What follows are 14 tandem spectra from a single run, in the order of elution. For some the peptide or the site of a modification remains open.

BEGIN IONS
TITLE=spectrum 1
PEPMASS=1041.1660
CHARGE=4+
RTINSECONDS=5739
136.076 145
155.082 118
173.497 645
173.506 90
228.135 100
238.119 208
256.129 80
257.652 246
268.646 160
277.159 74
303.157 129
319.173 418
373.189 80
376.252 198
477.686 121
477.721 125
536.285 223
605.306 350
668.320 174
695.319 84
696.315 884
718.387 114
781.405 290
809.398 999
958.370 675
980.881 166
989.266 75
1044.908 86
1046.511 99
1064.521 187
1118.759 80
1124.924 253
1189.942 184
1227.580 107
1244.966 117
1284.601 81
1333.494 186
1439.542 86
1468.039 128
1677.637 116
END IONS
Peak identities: y3 319.17 | y9 958.37 | y19++ 980.88 | y20++ 1044.91 | y21++ 1124.92 | y24++ 1333.49 | y26++ 1439.54 | y27++ 1468.04 | b1 376.25 | b2 536.29 | b3 696.32 | b4 809.40 | b7 1064.52 | b8 1227.58 | b9 1284.60 | y23-NH3++ 1244.97 | b7-H2O 1046.51 | a3 668.32 | a4 781.41 | internal-PG 155.08 | internal-PGT-H2O 238.12 | internal-PGT 256.13 | imm. Y 136.08
Ranking:
* (tmtpro)-AC(cam)C(cam)LPGTYGPDC(cam)QEC(cam)QGGSERPC(cam)SGN(deam)GYC(cam)SGDGSR (confidence 85%)

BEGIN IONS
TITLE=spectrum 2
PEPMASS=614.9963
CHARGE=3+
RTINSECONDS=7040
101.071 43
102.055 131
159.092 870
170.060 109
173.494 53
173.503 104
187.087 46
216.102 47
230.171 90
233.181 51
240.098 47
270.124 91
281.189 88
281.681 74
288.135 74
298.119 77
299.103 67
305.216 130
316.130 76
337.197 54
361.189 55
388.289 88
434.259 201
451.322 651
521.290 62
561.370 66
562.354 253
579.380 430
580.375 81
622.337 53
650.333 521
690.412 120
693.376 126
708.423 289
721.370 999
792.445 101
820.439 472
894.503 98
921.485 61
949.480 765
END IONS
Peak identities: y1 451.32 | y2 579.38 | y3 708.42 | y4 894.50 | b1 434.26 | b2 521.29 | b3 650.33 | b4 721.37 | b5 820.44 | b6 949.48 | y2-H2O 561.37 | y2-NH3 562.35 | y2-NH3++ 281.68 | y3-H2O 690.41 | a3 622.34 | a4 693.38 | a5 792.45 | a6 921.49 | internal-EW-CO 288.14 | internal-EW-H2O 298.12 | internal-EW 316.13 | imm. Q 101.07 | imm. E 102.06 | imm. W 159.09 | intact tag 305.22
Ranking:
* (tmtpro)-ESEAVEWQ(deam)QK(tmtpro) (confidence 99%)

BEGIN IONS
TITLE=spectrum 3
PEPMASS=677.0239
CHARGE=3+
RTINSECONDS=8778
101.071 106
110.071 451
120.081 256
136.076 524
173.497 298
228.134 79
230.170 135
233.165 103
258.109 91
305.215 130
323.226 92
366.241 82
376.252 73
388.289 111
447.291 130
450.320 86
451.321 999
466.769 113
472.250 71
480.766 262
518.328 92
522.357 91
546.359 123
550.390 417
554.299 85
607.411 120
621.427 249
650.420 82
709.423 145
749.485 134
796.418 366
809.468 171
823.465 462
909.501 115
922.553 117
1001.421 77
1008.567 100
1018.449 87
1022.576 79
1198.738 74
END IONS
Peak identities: y1 451.32 | y2 550.39 | y3 621.43 | y4 749.49 | b8 1018.45 | b8-NH3 1001.42 | a2 233.17 | imm. Q 101.07 | imm. F 120.08 | imm. Y 136.08 | intact tag 305.22
Ranking:
* FLENQEQEYVQAVK(tmtpro) (confidence 90%)

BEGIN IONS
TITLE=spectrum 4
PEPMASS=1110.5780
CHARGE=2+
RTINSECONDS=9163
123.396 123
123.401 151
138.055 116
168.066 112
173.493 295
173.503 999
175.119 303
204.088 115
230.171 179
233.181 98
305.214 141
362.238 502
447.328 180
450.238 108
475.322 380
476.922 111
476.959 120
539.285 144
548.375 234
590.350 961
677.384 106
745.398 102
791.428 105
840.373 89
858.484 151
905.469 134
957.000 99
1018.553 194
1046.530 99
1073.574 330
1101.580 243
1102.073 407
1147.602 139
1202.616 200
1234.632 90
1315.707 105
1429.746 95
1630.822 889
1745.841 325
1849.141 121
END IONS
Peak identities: y1 175.12 | y7 745.40 | y8 858.48 | y10 1073.57 | y11 1202.62 | y12 1315.71 | y13 1429.75 | y15 1630.82 | y16 1745.84 | b1 362.24 | b2 475.32 | b3 590.35 | b4 677.38 | b5 791.43 | b6 905.47 | b7 1018.55 | b8 1147.60 | b9 1234.63 | a2 447.33 | precursor-H2O++ 1101.58 | precursor-NH3++ 1102.07 | intact tag 305.21
Ranking:
* (tmtpro)-GIN(deam)SNNLESQLQATQAAR (confidence 99%)

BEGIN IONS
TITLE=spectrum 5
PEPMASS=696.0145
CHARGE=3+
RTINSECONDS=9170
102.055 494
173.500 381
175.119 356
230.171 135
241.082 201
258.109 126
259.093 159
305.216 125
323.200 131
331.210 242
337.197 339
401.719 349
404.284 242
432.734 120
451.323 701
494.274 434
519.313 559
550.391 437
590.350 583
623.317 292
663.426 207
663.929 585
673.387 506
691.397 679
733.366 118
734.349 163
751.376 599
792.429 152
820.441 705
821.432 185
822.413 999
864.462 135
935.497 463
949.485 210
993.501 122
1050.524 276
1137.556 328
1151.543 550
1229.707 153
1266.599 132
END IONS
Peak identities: y1 175.12 | y3 331.21 | y4 494.27 | y5 623.32 | y6 751.38 | y7 822.41 | y8 935.50 | y9 1050.52 | y10 1137.56 | y11 1266.60 | b1 404.28 | b2 519.31 | b3 590.35 | b4 691.40 | b5 820.44 | b6 949.49 | b8 1151.54 | y6-NH3 734.35 | b4-H2O 673.39 | internal-EE-H2O 241.08 | internal-QQ(deam) 258.11 | internal-EE 259.09 | imm. E 102.06 | intact tag 305.22
Ranking:
* (tmtpro)-VDATEESDLAQQ(deam)YGVR (confidence 98%)

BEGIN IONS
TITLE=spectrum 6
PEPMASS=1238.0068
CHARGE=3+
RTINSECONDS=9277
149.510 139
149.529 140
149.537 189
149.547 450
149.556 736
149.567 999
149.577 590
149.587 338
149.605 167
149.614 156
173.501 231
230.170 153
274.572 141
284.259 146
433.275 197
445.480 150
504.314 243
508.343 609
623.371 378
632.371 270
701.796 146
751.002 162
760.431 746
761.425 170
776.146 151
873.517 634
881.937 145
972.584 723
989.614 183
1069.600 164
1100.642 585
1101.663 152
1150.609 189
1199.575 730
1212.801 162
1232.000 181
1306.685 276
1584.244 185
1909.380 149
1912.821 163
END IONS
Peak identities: y2 508.34 | y3 623.37 | y8 1199.58 | y16++ 1150.61 | y19++ 1306.69 | b1 433.28 | b2 504.31 | b3 632.37 | b4 760.43 | b5 873.52 | b6 972.58 | b7 1100.64 | precursor-H2O+++ 1232.00
Ranking:
* (tmtpro)-QAQQIVQPQSPVAVSQSK(tmtpro)PGC(cam)FDN(deam)GK(tmtpro) (confidence 90%)

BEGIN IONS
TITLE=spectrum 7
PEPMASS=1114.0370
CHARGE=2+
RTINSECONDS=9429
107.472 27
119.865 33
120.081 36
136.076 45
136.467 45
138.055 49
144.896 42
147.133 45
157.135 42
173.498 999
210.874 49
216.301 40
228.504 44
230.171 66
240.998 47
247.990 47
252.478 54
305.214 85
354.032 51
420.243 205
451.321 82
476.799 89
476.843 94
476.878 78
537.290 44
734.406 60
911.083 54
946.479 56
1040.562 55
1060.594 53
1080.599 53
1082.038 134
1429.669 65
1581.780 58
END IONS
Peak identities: y1 451.32 | b1 420.24 | b4 734.41 | b6 946.48 | y9-CH4SO 1429.67 | precursor-CH4SO++ 1082.04 | imm. Y 136.08 | intact tag 305.21
Ranking:
* (tmtpro)-N(deam)NVTPDMMEEM(ox)YK(tmtpro) (confidence 20%)
* (tmtpro)-N(deam)NVTPDMM(ox)EEMYK(tmtpro) (confidence 20%)
* (tmtpro)-N(deam)NVTPDM(ox)MEEMYK(tmtpro) (confidence 20%)

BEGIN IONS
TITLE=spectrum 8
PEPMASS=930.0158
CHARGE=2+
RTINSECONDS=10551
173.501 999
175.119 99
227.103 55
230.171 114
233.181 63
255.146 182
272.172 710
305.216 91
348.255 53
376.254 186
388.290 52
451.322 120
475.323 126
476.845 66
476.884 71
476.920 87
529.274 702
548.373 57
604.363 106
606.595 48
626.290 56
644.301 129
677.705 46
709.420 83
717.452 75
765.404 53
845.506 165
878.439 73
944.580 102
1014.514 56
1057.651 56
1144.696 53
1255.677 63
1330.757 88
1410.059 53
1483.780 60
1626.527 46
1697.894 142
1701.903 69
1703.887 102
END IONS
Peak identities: y1 175.12 | y2 272.17 | y5 529.27 | y6 644.30 | y10 1014.51 | y12 1255.68 | y14 1483.78 | b1 376.25 | b2 475.32 | b3 604.36 | b4 717.45 | b5 845.51 | b6 944.58 | b7 1057.65 | b8 1144.70 | b10 1330.76 | y2-NH3 255.15 | y6-H2O 626.29 | a1 348.26 | internal-EP 227.10 | intact tag 305.22
Ranking:
* (tmtpro)-AVELQVLSAN(deam)GAEPR (confidence 99%)

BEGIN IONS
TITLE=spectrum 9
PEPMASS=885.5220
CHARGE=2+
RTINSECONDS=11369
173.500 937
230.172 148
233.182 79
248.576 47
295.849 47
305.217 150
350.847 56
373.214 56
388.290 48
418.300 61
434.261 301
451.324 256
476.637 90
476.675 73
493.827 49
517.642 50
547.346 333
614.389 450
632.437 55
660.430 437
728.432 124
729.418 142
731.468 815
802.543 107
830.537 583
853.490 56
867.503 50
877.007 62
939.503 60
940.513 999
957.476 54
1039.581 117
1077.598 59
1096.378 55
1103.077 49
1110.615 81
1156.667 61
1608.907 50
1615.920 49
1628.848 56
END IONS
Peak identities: y1 451.32 | y2 614.39 | y3 729.42 | y5 940.51 | y6 1039.58 | y7 1110.62 | b1 434.26 | b2 547.35 | b3 660.43 | b4 731.47 | b5 830.54 | b8 1156.67 | a3 632.44 | a5 802.54 | precursor-NH3++ 877.01 | intact tag 305.22
Ranking:
* (tmtpro)-ELLAVPNN(deam)YK(tmtpro) (confidence 70%)
* (tmtpro)-ELLAVPN(deam)NYK(tmtpro) (confidence 25%)

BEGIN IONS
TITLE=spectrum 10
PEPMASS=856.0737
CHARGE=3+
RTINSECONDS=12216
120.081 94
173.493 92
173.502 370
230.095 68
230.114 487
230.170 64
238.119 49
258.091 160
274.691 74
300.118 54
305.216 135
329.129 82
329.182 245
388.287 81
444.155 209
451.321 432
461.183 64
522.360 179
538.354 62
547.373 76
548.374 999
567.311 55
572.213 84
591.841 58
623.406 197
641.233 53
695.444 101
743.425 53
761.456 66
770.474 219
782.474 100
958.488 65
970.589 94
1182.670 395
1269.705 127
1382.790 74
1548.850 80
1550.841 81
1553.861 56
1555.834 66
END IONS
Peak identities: y1 451.32 | y2 548.37 | y2++ 274.69 | y3 695.44 | y4 782.47 | internal-PC(cam)A 329.13 | internal-PC(cam)AD 444.16 | internal-PC(cam)ADQ 572.21 | imm. F 120.08 | intact tag 305.22
Ranking:
* AAANFFSASC(cam)VPC(cam)ADQSSFPK(tmtpro) (confidence 60%)

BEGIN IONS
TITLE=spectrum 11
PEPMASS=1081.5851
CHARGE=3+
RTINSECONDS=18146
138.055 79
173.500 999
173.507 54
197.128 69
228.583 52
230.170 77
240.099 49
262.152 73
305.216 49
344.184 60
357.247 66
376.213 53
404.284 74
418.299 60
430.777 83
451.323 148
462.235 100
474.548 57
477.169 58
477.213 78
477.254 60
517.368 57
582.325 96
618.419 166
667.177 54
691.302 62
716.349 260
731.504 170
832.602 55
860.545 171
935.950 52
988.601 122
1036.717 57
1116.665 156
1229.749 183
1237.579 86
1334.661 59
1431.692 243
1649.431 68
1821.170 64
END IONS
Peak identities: y2 262.15 | y4 462.24 | y6 691.30 | y11 1237.58 | y13 1431.69 | y13++ 716.35 | b1 404.28 | b2 517.37 | b3 618.42 | b4 731.50 | b5 860.55 | b6 988.60 | b7 1116.67 | b8 1229.75 | internal-PV 197.13 | internal-TLE 344.18 | internal-PVSANL 582.33 | intact tag 305.22
Ranking:
* (tmtpro)-VITLEQQLPVSANLPPGYLNVNDAESR at M+1 (confidence 90%)
* (tmtpro)-VITLEQQLPVSAN(deam)LPPGYLNVNDAESR (confidence 5%)

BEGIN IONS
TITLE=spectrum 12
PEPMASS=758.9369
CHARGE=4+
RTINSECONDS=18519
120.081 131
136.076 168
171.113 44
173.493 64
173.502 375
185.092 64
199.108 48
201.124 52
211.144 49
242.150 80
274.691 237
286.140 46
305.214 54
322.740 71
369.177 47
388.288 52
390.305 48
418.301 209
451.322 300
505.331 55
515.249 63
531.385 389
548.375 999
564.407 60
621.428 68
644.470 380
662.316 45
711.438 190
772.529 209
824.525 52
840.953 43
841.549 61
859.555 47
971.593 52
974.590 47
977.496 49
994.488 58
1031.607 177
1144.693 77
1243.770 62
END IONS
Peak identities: y1 451.32 | y2 548.38 | y2++ 274.69 | y3 711.44 | y4 824.53 | y5 971.59 | b1 418.30 | b2 531.39 | b3 644.47 | b4 772.53 | b5 859.56 | b6 974.59 | b7 1031.61 | b8 1144.69 | b9 1243.77 | b5-H2O 841.55 | a1 390.31 | internal-GL 171.11 | internal-TP 199.11 | internal-VT 201.12 | internal-IQ 242.15 | internal-N(deam)GL 286.14 | internal-PTSTQ 515.25 | internal-PTSTQF 662.32 | imm. F 120.08 | imm. Y 136.08 | intact tag 305.21
Ranking:
* (tmtpro)-LIIQSN(deam)GLVTTTPTSTQFLYPK(tmtpro) at M+1 (confidence 90%)

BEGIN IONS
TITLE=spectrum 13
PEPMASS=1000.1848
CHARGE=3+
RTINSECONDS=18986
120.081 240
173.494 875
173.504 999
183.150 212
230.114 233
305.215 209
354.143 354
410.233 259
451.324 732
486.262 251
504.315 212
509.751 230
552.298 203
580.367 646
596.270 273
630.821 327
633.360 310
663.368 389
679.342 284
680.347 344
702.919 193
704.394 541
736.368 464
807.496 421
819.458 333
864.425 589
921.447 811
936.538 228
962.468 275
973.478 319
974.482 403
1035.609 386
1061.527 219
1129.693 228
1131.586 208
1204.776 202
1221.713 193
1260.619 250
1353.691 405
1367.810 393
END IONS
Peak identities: y1 451.32 | y2 580.37 | y4 807.50 | y5 936.54 | y6 1035.61 | y8 1221.71 | b2 504.32 | b3 633.36 | b4 704.39 | b5 864.43 | b6 921.45 | b8 1131.59 | b9 1260.62 | intact tag 305.22
Ranking:
* (tmtpro)-AQEAC(cam)GPLEMDSALSVVQ(deam)NLEK(tmtpro) (confidence 98%)

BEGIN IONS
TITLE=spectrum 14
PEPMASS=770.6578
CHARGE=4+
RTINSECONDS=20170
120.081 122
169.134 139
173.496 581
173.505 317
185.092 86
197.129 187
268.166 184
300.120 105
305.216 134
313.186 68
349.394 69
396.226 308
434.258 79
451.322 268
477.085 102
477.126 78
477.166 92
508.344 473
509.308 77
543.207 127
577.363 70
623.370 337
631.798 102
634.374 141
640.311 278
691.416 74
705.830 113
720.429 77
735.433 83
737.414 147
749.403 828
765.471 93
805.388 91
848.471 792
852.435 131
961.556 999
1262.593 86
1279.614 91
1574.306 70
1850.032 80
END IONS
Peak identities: y1 451.32 | y2 508.34 | y3 623.37 | y4 737.41 | y5 852.44 | y9 1279.61 | y9++ 640.31 | y10++ 705.83 | b1 434.26 | b3 634.37 | b4 749.40 | b5 848.47 | b6 961.56 | y9-NH3 1262.59 | y9-NH3++ 631.80 | internal-PV-CO 169.13 | internal-PS 185.09 | internal-PV 197.13 | internal-PVA 268.17 | internal-PSD 300.12 | internal-AQL 313.19 | internal-PVAQ 396.23 | internal-PVAQL 509.31 | internal-PSDQD 543.21 | intact tag 305.22
Ranking:
* (tmtpro)-ESLDVIPVAQLLSMPSDQDNN(deam)GK(tmtpro) (confidence 99%)

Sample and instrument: Sample: Mus musculus. The protein sample was treated with trypsin for digestion. MS2 spectra: HCD, acquired on Orbitrap Fusion.